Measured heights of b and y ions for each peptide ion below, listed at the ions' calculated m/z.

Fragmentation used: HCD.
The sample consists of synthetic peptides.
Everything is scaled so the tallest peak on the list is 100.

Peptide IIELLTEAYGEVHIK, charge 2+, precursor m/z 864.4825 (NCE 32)
```
147.113/16 [y1],
227.175/91 [b2],
260.197/7 [y2],
356.218/100 [b3],
397.256/31 [y3],
469.302/39 [b4],
496.324/17 [y4],
582.386/7 [b5],
630.335/4 [y11²⁺],
682.388/25 [y6],
751.398/15 [y13²⁺],
845.452/38 [y7],
916.489/44 [y8],
1045.531/30 [y9],
1146.579/98 [y10],
1259.663/47 [y11],
1372.747/21 [y12],
1501.790/40 [y13]
```

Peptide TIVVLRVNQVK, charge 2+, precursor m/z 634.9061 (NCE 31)
```
147.113/68 [y1],
215.139/100 [b2],
246.181/28 [y2],
294.179/5 [y5²⁺],
314.207/44 [b3],
413.276/9 [b4],
478.306/11 [y8²⁺],
488.283/6 [y4],
512.319/20 [b9²⁺],
527.840/71 [y9²⁺],
584.382/12 [y10²⁺],
587.351/10 [y5],
682.461/11 [b6],
743.452/15 [y6],
781.529/13 [b7],
895.572/10 [b8],
955.605/45 [y8],
1023.631/34 [b9],
1122.699/26 [b10]
```

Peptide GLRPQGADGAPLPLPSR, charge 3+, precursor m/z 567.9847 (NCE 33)
```
175.119/4 [y1],
285.174/11 [y5²⁺],
327.214/4 [b3],
359.204/18 [y3],
390.242/2 [y7²⁺],
426.720/7 [b9²⁺],
462.238/7 [b10²⁺],
472.288/3 [y4],
510.765/5 [b11²⁺],
552.325/6 [b5],
569.341/100 [y5],
609.347/3 [b6],
680.384/4 [b7],
682.425/6 [y6],
779.477/46 [y7],
795.411/10 [b8],
852.432/24 [b9],
923.469/42 [b10],
1133.606/4 [b12]
```

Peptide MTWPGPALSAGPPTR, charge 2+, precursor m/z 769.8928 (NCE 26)
```
233.095/3 [b2],
419.175/4 [b3],
470.272/3 [y4],
483.772/4 [y10²⁺],
512.283/1 [y11²⁺],
516.228/1 [b4],
527.294/4 [y5],
560.809/100 [y12²⁺],
573.249/2 [b5],
598.331/3 [y6],
653.849/43 [y13²⁺],
685.363/8 [y7],
798.447/4 [y8],
966.537/9 [y10],
1023.558/9 [y11],
1120.611/52 [y12],
1306.690/2 [y13]
```

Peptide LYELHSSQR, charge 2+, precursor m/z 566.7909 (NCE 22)
```
175.119/8 [y1],
277.155/52 [b2],
307.654/9 [y5²⁺],
364.196/13 [y6²⁺],
390.210/14 [y3],
406.197/64 [b3],
428.717/73 [y7²⁺],
477.242/66 [y4],
510.249/57 [y8²⁺],
519.281/25 [b4],
614.300/100 [y5],
656.340/36 [b5],
727.385/42 [y6],
743.372/9 [b6],
856.427/55 [y7],
958.463/6 [b8],
1019.490/6 [y8]
```

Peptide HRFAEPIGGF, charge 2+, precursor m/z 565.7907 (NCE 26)
```
166.086/46 [y1],
223.108/24 [y2],
280.129/30 [y3],
294.167/10 [b2],
321.161/11 [b5²⁺],
369.688/98 [b6²⁺],
393.213/5 [y4],
426.230/79 [b7²⁺],
441.236/3 [b3],
454.741/59 [b8²⁺],
483.251/80 [b9²⁺],
490.266/66 [y5],
512.273/14 [b4],
619.309/6 [y6],
641.315/100 [b5],
738.368/10 [b6],
837.414/4 [y8],
851.452/74 [b7],
908.474/29 [b8],
965.495/21 [b9],
993.515/6 [y9]
```

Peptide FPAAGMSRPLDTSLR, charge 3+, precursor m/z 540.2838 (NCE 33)
```
175.119/9 [y1],
245.128/9 [b2],
316.166/3 [b3],
387.203/1 [b4],
476.283/17 [y4],
522.793/4 [y9²⁺],
588.314/4 [y10²⁺],
591.310/2 [y5],
616.824/31 [y11²⁺],
652.343/68 [y12²⁺],
687.862/100 [y13²⁺],
736.388/26 [y14²⁺],
801.446/7 [y7]
```